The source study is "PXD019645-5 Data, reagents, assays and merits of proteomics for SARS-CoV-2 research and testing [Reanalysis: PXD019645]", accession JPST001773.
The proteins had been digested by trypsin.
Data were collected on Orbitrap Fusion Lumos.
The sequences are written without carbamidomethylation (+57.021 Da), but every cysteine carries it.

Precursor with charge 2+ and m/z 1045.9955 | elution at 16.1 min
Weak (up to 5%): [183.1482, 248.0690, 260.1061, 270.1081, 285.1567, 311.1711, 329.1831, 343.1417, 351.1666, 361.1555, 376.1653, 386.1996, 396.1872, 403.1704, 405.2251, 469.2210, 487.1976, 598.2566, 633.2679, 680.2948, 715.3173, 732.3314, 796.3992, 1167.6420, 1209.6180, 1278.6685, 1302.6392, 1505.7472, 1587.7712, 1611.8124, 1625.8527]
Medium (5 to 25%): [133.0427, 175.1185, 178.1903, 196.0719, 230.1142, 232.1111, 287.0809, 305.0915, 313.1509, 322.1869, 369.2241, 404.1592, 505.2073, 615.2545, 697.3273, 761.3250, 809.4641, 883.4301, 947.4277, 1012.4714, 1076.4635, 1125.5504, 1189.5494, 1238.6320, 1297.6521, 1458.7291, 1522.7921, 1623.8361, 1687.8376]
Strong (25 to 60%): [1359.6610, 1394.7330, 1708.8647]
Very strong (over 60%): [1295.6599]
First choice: GSCVTQVGLLESVYEM[+15.9949]FR, probability 99%
Calculated mass: 2089.9813 Da | Error: -2.3 ppm | Intensity explained: 78% | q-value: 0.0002 | Measured neutral mass: 2089.976 Da | Residues whose order the peaks leave open: G1-C3, S12-V13, Y14-E15
Assigned peaks:
133.04 → imm(C(cam))
175.12 → y1
285.16 → int. QVG
287.08 → b3-H2O
305.09 → b3
311.17 → int. VTQ-H2O
322.19 → y2
329.18 → int. VTQ
343.14 → int. CVT-H2O
361.16 → int. CVT
376.17 → a4
386.20 → int. TQVG
404.16 → b4
405.23 → y3-CH4SO
469.22 → y3
487.20 → b5-H2O
505.21 → b5
615.25 → b6-H2O
633.27 → b6
697.33 → y5-CH4SO
732.33 → b7
761.33 → y5
796.40 → y6-CH4SO
883.43 → y7-CH4SO
947.43 → y7
1012.47 → y8-CH4SO
1076.46 → y8
1125.55 → y9-CH4SO
1189.55 → y9
1238.63 → y10-CH4SO
1295.66 → y11-CH4SO
1302.64 → y10
1359.66 → y11
1394.73 → y12-CH4SO
1458.73 → y12
1522.79 → y13-CH4SO
1623.84 → y14-CH4SO
1687.84 → y14